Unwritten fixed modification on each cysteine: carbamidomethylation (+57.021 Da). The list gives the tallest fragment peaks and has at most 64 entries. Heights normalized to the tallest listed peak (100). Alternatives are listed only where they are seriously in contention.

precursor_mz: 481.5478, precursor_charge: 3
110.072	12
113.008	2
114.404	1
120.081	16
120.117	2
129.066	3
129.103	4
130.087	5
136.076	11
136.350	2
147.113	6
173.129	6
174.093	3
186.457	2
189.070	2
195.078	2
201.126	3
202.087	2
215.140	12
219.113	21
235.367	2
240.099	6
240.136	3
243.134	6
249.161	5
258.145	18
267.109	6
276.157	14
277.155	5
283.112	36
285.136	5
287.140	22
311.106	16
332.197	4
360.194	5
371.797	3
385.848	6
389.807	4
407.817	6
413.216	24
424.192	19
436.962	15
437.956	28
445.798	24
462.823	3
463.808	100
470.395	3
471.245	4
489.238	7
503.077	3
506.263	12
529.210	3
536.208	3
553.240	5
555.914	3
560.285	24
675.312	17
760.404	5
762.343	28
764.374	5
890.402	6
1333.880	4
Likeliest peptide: M(ox)YLEQSDFHEK (99%)
PTMs: oxidation on M1
Chemical formula: C63H91N15O22S
Theoretical neutral mass: 1441.6184 Da
Error: +2.2 ppm
Bonds covered: 9 of 10
From protein: Gamma-tubulin complex component 5 (TUBGCP5, Q96RT8)
Species: Homo sapiens
Order not shown by the fragments: M1-Y2
Labelled peaks: [(147.113, "y(1) +K"), (276.157, "y(2) +E"), (413.216, "y(3) +H"), (560.285, "y(4) +F"), (675.312, "y(5) +D"), (762.343, "y(6) +S"), (890.402, "y(7) +Q"), (311.106, "b(2) +M(ox)Y"), (424.192, "b(3) +L"), (553.240, "b(4) +E"), (129.103, "y(1)-H2O"), (130.087, "y(1)-NH3"), (258.145, "y(2)-H2O"), (360.194, "b(3)-CH4SO"), (489.238, "b(4)-CH4SO"), (283.112, "a(2)"), (215.140, "int(LE-CO)"), (243.134, "int(LE)"), (249.161, "int(YL-CO)"), (267.109, "int(HE)"), (277.155, "int(YL)"), (285.136, "int(FH)"), (529.210, "int(DFHE)"), (110.072, "immonium H"), (120.081, "immonium F"), (136.076, "immonium Y")]

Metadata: The biological source of the sample is Homo sapiens. Protease for the digest: trypsin. How were the ions fragmented? By HCD.